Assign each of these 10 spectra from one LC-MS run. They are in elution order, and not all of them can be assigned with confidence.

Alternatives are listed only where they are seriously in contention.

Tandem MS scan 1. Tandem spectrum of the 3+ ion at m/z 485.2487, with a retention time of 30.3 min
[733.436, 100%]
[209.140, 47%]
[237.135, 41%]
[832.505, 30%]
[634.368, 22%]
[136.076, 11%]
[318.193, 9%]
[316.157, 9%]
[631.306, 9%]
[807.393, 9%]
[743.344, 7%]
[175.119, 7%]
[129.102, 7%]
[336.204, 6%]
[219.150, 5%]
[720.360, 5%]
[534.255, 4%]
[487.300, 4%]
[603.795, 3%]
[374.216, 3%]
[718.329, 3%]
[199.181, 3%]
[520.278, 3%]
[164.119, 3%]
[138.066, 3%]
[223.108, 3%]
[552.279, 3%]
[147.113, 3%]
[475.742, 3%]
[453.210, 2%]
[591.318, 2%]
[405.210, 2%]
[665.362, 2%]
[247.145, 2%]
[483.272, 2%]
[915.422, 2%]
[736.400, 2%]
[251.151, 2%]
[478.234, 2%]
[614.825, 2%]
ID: ESHVVLASPEETR, highly likely
Elemental formula: C61H100N18O23 | Mass error: +2.3 ppm
Fragment assignments: 175.119 y1 +R | 405.210 y3 +ET | 534.255 y4 +E | 631.306 y5 +P | 316.157 y5 2+ | 453.210 b4 | 552.279 b5 +V | 665.362 b6 +L | 736.400 b7 +A

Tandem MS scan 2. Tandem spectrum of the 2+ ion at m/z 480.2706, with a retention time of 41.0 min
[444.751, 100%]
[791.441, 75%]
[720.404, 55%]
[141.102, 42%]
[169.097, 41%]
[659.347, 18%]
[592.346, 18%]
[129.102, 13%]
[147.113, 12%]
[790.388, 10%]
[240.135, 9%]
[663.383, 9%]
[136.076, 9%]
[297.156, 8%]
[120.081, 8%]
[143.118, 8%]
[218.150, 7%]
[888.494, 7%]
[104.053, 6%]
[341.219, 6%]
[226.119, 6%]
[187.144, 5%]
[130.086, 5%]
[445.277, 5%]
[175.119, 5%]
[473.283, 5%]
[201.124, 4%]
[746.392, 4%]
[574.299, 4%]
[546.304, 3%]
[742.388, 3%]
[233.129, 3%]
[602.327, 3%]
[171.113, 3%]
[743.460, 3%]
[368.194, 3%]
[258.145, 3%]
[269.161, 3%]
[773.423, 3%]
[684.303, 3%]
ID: APAGAFGGLAK, almost certain
Elemental formula: C44H70N12O12 | Mass error: +3.2 ppm | Species: Cricetulus griseus
Fragment assignments: 147.113 y1 +K | 218.150 y2 +A | 445.277 y5 +GGL | 592.346 y6 +F | 663.383 y7 +A | 720.404 y8 +G | 791.441 y9 +A | 888.494 y10 +P | 444.751 y10 2+ | 169.097 b2 +AP | 240.135 b3 +A | 297.156 b4 +G | 368.194 b5 +A | 742.388 b9 | 129.102 y1-H2O | 130.086 y1-NH3 | 201.124 y2-NH3 | 141.102 a2 | 269.161 a4 | 143.118 internal GL-CO | 171.113 internal GL | 226.119 internal PAG | 120.081 Imm-F

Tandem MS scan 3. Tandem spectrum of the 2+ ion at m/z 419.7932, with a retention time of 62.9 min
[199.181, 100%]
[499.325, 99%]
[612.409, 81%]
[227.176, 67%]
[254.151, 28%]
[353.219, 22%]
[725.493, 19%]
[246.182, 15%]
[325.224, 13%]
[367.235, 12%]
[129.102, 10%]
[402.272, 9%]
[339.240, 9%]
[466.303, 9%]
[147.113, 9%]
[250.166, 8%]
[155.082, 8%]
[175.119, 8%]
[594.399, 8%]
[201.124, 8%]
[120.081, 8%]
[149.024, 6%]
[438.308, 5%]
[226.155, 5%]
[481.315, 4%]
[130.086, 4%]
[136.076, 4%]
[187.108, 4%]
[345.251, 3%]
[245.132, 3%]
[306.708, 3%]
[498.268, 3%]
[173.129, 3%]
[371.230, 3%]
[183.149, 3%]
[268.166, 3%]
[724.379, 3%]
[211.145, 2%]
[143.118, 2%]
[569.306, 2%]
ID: LLLPGVVK, almost certain
Elemental formula: C41H75N9O9 | Mass error: +3.7 ppm | Species: Cricetulus griseus
Fragment assignments: 147.113 y1 +K | 246.182 y2 +V | 345.251 y3 +V | 402.272 y4 +G | 499.325 y5 +P | 250.166 y5 2+ | 612.409 y6 +L | 306.708 y6 2+ | 725.493 y7 +L | 227.176 b2 +LL | 129.102 y1-H2O | 130.086 y1-NH3 | 199.181 a2 | 155.082 internal PG | 183.149 internal LP-CO | 211.145 internal LP | 254.151 internal PGV | 268.166 internal LPG | 353.219 internal PGVV | 367.235 internal LPGV

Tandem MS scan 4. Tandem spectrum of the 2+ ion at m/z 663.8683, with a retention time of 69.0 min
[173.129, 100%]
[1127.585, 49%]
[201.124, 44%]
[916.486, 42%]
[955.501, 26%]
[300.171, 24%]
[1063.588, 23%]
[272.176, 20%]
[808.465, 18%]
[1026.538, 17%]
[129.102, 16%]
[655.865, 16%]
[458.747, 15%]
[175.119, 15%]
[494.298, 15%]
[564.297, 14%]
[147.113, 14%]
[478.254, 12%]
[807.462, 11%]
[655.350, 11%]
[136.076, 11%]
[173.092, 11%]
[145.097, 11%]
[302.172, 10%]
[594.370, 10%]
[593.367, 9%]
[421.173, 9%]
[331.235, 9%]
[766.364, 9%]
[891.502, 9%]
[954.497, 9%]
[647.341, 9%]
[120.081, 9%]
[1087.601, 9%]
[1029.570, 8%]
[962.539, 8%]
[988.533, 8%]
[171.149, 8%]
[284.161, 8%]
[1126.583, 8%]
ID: NTIAIGVDPLEGK, about even
Fragment assignments: 147.113 y1 +K | 129.102 y1-H2O | 655.350 parent-NH3 2+

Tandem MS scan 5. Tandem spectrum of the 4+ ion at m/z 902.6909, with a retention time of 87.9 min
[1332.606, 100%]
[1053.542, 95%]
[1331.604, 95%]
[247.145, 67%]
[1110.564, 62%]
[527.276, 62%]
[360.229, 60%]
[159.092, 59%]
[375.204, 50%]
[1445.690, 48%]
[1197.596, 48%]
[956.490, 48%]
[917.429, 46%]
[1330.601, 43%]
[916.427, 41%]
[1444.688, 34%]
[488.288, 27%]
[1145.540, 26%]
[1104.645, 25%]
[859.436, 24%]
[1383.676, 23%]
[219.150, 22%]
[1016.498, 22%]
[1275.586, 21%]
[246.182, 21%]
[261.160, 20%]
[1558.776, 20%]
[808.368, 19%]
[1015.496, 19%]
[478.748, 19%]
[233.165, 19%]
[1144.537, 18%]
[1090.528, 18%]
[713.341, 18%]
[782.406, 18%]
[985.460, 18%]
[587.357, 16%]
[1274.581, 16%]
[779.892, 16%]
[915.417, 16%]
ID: LFNLVGEPSIHC[+57.0215]TSNDGQVGVWSGPPPQC[+57.0215]IDVK, highly likely
Elemental formula: C158H243N43O50S2 | Mass error: +3.0 ppm | Species: Cricetulus griseus
Fragment assignments: 246.182 y2 +VK | 859.436 y7 | 956.490 y8 +P | 478.748 y8 2+ | 1053.542 y9 +P | 527.276 y9 2+ | 1110.564 y10 +G | 1197.596 y11 +S | 1383.676 y12 +W | 261.160 b2 +LF | 375.204 b3 +N | 488.288 b4 +L | 587.357 b5 +V | 985.460 b18 2+ | 233.165 a2 | 159.092 Imm-W

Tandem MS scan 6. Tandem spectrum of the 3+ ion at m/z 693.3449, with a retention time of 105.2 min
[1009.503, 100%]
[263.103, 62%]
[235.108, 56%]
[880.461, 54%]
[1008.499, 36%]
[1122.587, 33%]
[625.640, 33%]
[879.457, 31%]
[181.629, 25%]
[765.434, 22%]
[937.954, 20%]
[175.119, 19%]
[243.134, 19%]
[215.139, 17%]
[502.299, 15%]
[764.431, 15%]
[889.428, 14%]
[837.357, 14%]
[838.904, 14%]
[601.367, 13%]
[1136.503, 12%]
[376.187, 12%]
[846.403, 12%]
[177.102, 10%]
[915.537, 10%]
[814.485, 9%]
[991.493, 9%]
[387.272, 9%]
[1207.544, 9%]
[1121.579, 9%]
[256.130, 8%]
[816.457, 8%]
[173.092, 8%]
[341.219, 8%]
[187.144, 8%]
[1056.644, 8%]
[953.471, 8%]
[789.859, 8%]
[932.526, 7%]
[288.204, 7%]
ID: TATIIEELADALTYC[+57.0215]HEK, highly likely
Elemental formula: C90H144N22O32S | Mass error: +4.4 ppm
Fragment assignments: 837.357 y6 | 1136.503 y9 +DAL | 1207.544 y10 +A | 789.859 y13 2+ +EEL | 846.403 y14 2+ +I | 953.471 y16 2+ +TI | 173.092 b2 +TA | 256.130 b3-H2O
Probable second peptide in the scan: DFIEDYVDVLR/2 at m/z 692.34, with 175.119 y1 | 263.103 b2 | 288.204 y2 | 376.187 b3 | 387.272 y3 | 502.299 y4 | 601.367 y5 | 764.431 y6 | 879.457 y7 | 1008.499 y8 | 1121.579 y9

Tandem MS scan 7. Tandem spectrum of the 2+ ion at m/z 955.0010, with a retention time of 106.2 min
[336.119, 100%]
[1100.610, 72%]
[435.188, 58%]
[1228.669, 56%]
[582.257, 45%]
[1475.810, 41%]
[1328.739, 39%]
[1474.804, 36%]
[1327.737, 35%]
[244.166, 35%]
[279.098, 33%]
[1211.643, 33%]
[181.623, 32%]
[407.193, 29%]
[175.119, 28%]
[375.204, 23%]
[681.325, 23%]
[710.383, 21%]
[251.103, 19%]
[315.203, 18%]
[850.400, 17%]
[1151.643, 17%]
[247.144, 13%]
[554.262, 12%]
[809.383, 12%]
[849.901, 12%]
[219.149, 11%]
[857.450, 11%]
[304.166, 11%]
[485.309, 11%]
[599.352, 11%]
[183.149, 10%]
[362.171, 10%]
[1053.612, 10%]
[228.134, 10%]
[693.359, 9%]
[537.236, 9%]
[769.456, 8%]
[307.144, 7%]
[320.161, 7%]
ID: DYGVFVQFPSGLNGLAPK, almost certain
Elemental formula: C90H133N21O25 | Mass error: +4.9 ppm
Fragment assignments: 244.166 y2 +PK | 315.203 y3 +A | 485.309 y5 +GL | 599.352 y6 +N | 769.456 y8 +GL | 1100.610 y11 +FPS | 1228.669 y12 +Q | 1327.737 y13 +V | 1474.804 y14 +F | 279.098 b2 +DY | 336.119 b3 +G | 435.188 b4 +V | 582.257 b5 +F | 681.325 b6 +V | 809.383 b7 +Q | 1211.643 y12-NH3 | 251.103 a2 | 407.193 a4 | 554.262 a5 | 219.149 internal VF-CO | 228.134 internal VQ | 247.144 internal VF | 304.166 internal GVF | 320.161 internal YGV | 375.204 internal FVQ | 1328.739 y13 iso1 | 1475.810 y14 iso1

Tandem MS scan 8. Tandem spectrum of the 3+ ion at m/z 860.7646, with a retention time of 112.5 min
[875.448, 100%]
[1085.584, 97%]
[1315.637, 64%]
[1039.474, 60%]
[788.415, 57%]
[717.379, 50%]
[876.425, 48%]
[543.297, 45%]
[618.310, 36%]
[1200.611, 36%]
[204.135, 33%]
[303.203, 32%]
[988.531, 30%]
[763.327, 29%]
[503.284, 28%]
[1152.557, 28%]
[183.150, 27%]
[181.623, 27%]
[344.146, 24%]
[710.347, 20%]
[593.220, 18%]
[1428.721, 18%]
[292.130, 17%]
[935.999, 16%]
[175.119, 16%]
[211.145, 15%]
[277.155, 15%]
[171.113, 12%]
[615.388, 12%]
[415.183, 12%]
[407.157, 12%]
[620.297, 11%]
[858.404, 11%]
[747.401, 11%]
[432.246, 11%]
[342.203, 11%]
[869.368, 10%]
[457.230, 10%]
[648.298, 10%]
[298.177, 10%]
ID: AVYQDADIYLLDDPLSAVDAEVGK, almost certain
Elemental formula: C115H178N26O41 | Mass error: +3.0 ppm
Fragment assignments: 204.135 y2 +GK | 303.203 y3 +V | 432.246 y4 +E | 503.284 y5 +A | 618.310 y6 +D | 717.379 y7 +V | 788.415 y8 +A | 875.448 y9 +S | 988.531 y10 +L | 1085.584 y11 +P | 543.297 y11 2+ | 1200.611 y12 +D | 1315.637 y13 +D | 1428.721 y14 +L | 171.113 b2 +AV | 648.298 b6 | 763.327 b7 +D | 1039.474 b9 +IY | 1152.557 b10 +L | 858.404 b8-H2O | 183.150 internal PL-CO | 211.145 internal PL | 277.155 internal IY | 292.130 internal YQ | 298.177 internal PLS | 342.203 internal LLD | 344.146 internal LDD | 407.157 internal YQD | 415.183 internal DADI | 457.230 internal LLDD

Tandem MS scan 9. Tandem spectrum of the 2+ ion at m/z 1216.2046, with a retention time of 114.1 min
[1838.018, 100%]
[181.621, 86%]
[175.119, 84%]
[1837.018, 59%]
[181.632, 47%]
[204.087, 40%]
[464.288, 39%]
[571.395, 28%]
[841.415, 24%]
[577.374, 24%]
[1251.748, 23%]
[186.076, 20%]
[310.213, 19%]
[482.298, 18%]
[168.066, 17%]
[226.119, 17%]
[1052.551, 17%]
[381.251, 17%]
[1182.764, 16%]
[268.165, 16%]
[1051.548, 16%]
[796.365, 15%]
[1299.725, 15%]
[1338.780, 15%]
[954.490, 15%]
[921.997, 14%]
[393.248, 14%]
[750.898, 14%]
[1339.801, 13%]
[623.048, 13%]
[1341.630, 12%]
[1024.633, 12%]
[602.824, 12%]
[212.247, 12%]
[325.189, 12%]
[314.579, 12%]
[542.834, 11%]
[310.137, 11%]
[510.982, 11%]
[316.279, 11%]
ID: APVITIPQSSVSPNAVIADLGLIR, highly likely
Elemental formula: C109H187N29O33 | Mass error: +4.1 ppm
Fragment assignments: 175.119 y1 +R | 571.395 y5 | 1251.748 y12 | 1338.780 y13 +S | 1837.018 y18 | 268.165 b3 +APV | 381.251 b4 +I | 482.298 b5 +T | 464.288 b5-H2O | 577.374 b6-H2O | 310.213 internal PVI | 1838.018 y18 iso1

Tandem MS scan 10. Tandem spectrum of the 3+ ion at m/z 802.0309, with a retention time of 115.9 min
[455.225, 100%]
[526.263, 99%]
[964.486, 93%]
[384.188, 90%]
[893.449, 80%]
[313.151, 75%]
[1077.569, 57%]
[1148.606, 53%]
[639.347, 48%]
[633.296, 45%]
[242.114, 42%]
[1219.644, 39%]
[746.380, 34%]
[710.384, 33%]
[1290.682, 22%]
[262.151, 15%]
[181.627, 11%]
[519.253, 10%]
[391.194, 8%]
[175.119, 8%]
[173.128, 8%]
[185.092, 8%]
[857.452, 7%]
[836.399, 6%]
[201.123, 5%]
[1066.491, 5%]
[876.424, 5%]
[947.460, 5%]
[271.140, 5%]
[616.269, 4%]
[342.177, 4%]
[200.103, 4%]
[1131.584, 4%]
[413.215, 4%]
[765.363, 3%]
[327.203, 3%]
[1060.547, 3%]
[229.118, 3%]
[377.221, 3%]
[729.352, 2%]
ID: SIEDFLSC[+57.0215]LDSATEAC[+57.0215]DIMVK, highly likely
Elemental formula: C100H162N24O38S3 | Mass error: +2.7 ppm | Species: Cricetulus griseus
Fragment assignments: 377.221 y3 +MVK | 765.363 y6 +C[+57.0215]DI | 836.399 y7 +A | 1066.491 y9 +TE | 201.123 b2 +SI | 173.128 a2

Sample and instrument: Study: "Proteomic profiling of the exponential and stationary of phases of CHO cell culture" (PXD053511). The sample originates from Cricetulus griseus. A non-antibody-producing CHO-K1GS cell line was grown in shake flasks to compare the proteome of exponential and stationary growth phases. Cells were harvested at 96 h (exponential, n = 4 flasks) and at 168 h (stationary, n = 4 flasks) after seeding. Cells treated briefly with cycloheximide, pelleted, RIPA lysis with sonication, semi-automated SP3 tryptic digestion; nano-LC C18 (50 cm PepMap) 140 min gradient, Orbitrap Eclipse positive-mode DDA with HCD, Orbitrap MS2. Sample conditions: strain: CHO-K1GS (non-antibody producing); material: cell pellet; medium: CD FortiCHO with 4 mM L-glutamine; treatment: cycloheximide before harvest; dose: 100 µg/ml for 5 min; time: 96 h (exponential phase). Protease for the digest: trypsin. Recorded with HCD fragmentation (instrument: Orbitrap Eclipse).